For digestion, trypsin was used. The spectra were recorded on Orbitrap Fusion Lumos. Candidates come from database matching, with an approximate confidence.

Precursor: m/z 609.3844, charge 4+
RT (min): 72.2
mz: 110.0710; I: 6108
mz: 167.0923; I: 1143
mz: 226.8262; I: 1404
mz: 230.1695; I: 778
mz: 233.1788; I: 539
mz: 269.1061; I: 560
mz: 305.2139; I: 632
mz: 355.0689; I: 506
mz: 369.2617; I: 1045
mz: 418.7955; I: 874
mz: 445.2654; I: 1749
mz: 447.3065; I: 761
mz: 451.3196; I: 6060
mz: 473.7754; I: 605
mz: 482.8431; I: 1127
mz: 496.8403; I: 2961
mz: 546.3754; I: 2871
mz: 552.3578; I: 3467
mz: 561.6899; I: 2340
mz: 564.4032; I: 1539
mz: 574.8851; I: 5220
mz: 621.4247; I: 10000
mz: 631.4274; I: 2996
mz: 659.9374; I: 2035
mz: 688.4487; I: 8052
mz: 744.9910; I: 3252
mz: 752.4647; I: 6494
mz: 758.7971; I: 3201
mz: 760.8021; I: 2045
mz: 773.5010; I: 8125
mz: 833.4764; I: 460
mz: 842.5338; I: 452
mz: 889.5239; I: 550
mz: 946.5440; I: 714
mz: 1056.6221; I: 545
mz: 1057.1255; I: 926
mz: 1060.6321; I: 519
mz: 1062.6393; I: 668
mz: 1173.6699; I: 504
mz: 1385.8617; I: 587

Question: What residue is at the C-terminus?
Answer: Lysine, symbol K.

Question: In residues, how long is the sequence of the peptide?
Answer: The peptide is 16 residues long.

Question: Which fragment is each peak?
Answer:
451.3196 y1+
564.4032 y2+
621.4247 y3+
752.4647 y4+
889.5239 y5+
445.2654 y5++
946.5440 y6+
473.7754 y6++
1173.6699 y9+
369.2617 b1++
418.7955 b2++
447.3065 b3++
496.8403 b4++
546.3754 b5++
574.8851 b6++
631.4274 b7++
659.9374 b8++
688.4487 b9++
744.9910 b10++
773.5010 b11++
561.6899 b12+++
269.1061 internal HM
110.0710 immonium H
305.2139 intact tag

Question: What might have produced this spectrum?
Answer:
1. [TMTpro]-K[TMTpro]VGVVGIGGLGHMGIK[TMTpro], 0.99

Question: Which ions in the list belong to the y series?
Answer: y1, y2, y3, y4, y5, y6 and y9.